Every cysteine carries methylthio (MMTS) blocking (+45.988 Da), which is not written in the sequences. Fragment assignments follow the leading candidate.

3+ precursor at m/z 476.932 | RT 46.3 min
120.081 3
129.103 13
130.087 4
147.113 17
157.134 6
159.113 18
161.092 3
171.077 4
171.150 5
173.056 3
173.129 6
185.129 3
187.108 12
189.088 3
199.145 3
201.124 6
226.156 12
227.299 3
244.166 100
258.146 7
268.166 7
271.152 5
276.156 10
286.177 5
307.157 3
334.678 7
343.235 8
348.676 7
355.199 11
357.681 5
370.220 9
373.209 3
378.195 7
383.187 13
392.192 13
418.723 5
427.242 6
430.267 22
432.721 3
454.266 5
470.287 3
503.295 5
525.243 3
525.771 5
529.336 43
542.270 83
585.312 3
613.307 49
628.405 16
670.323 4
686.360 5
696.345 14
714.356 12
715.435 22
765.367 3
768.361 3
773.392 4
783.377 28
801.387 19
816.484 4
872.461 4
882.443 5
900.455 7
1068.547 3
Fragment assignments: 129.10 = y1-H2O | 130.09 = y1-NH3 | 147.11 = y1 | 159.11 = internal-SV-CO | 161.09 = internal-TS-CO | 171.08 = internal-TS-H2O | 171.15 = internal-VV-CO | 173.06 = internal-GD | 187.11 = internal-SV | 189.09 = internal-TS | 199.15 = internal-VV | 226.16 = y2-H2O | 244.17 = y2 | 268.17 = internal-SVV-H2O | 271.15 = b2 | 286.18 = internal-SVV | 307.16 = b6^2 | 343.24 = y3 | 348.68 = b7-H2O^2 | 357.68 = b7^2 | 370.22 = b3 | 373.21 = internal-SVVS | 392.19 = b8-H2O^2 | 427.24 = b4 | 430.27 = y4 | 525.24 = b5-NH3 | 529.34 = y5 | 542.27 = b5 | 585.31 = a6 | 613.31 = b6 | 628.41 = y6 | 686.36 = a7 | 696.35 = b7-H2O | 714.36 = b7 | 715.44 = y7 | 773.39 = a8 | 783.38 = b8-H2O | 801.39 = b8 | 816.48 = y8 | 872.46 = a9 | 882.44 = b9-H2O | 900.46 = b9 | 1068.55 = b11-H2O
What it could be:
1. RNVGDATSVVSVPK - 99%
Calculated monoisotopic mass: 1427.7732 Da
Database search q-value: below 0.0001
Measured neutral mass: 1427.774 Da

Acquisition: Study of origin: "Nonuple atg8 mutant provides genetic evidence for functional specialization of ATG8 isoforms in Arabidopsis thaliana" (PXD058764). Sampled organism(s): Arabidopsis thaliana. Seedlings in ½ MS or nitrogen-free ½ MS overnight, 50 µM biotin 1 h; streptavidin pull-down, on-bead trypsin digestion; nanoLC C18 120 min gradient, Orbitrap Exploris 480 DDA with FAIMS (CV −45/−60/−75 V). Sample details: strain: Col-0; material: seedlings, 7-day-old; extract: streptavidin pull-down of biotinylated proteins, on-bead trypsin digest. Cleaved with trypsin. MS2 spectra: HCD, acquired on Orbitrap Exploris 480.